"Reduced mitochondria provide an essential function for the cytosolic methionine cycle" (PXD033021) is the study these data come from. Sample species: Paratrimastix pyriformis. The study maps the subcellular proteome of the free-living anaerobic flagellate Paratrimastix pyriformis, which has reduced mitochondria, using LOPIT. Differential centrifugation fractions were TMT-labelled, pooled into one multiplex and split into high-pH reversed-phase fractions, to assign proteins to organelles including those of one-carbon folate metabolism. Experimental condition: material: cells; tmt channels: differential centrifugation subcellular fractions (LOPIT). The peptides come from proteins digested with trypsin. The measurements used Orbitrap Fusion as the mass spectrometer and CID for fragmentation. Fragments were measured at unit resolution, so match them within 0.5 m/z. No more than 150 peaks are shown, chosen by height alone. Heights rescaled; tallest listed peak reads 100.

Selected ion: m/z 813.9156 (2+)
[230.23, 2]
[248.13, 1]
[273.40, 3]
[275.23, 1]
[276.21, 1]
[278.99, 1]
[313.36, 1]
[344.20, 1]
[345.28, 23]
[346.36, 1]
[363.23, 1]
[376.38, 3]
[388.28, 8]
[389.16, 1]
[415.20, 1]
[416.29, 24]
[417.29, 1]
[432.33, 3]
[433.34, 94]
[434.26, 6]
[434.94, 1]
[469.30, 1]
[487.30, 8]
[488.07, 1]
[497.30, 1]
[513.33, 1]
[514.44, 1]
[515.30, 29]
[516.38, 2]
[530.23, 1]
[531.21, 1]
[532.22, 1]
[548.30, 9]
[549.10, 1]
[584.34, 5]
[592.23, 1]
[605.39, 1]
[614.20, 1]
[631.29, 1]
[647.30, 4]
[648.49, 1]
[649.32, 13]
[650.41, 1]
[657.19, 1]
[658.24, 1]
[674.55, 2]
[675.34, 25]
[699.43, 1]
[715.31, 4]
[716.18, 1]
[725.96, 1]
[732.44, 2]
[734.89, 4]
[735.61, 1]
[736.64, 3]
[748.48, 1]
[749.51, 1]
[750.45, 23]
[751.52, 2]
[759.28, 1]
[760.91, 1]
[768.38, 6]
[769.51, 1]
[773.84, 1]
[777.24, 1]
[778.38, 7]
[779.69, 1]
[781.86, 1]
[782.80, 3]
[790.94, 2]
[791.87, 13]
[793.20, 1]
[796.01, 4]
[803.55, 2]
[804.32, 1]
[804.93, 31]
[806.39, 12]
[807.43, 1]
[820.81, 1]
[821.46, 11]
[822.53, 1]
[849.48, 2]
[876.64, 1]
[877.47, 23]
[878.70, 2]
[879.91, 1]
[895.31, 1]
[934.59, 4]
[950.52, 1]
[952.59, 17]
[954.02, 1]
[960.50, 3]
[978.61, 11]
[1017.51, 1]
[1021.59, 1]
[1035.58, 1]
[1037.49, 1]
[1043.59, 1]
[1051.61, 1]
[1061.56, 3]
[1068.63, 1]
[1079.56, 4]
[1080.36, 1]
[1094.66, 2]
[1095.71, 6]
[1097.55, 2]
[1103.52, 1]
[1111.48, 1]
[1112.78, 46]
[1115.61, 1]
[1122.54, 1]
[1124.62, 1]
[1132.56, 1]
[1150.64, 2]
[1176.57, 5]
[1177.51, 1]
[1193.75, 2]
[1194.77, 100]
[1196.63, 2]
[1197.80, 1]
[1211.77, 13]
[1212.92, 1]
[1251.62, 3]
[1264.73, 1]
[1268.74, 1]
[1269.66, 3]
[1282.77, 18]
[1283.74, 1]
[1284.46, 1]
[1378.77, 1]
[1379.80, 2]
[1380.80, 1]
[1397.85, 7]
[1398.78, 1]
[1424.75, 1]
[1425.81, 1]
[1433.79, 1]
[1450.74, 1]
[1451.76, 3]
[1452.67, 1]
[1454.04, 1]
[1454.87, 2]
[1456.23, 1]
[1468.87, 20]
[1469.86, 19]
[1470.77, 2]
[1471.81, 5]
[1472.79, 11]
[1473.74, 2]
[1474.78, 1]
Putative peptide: (tmt)-DAVC(cam)MATTDGK(tmt)
Confidence: very strong, 99%
Mods: a TMT 6/10/11-plex tag on the N-terminus, carbamidomethylation on C4 and a TMT 6/10/11-plex tag on K11 | Elemental formula: C61[13C]8H117N15[15N]2O23S2 | Theoretical neutral mass: 1625.8159 Da | Error: +0.5 ppm | Explained intensity: 75% | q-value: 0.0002 | Protein: Nodal modulator 3 (PAPYR_3891, A0ABQ8UQM5) | Precursor neutral mass: 1625.817 Da
Annotation: b1 = 345.28 | y1 = 376.38 | a2 = 388.28 | b2 = 416.29 | b2 isotope = 417.29 | y2 = 433.34 | y2 isotope = 434.26 | a3 = 487.30 | b3 = 515.30 | b3 isotope = 516.38 | y3 = 548.30 | a4 = 647.30 | y4 = 649.32 | y4 isotope = 650.41 | b4 = 675.34 | y5 = 750.45 | y5 isotope = 751.52 | a5 = 778.38 | p-H2O++ = 804.93 | b5 = 806.39 | b5 isotope = 807.43 | y6 = 821.46 | y6 isotope = 822.53 | a6 = 849.48 | b6 = 877.47 | y7-H2O = 934.59 | y7 = 952.59 | b7-H2O = 960.50 | b7 = 978.61 | b8-H2O = 1061.56 | b8 = 1079.56 | b8 isotope = 1080.36 | y8-H2O = 1094.66 | y8 = 1112.78 | b9-H2O = 1176.57 | b9-H2O isotope = 1177.51 | b9 = 1194.77 | y9 = 1211.77 | y9 isotope = 1212.92 | b10 = 1251.62 | y10 = 1282.77 | y10 isotope = 1283.74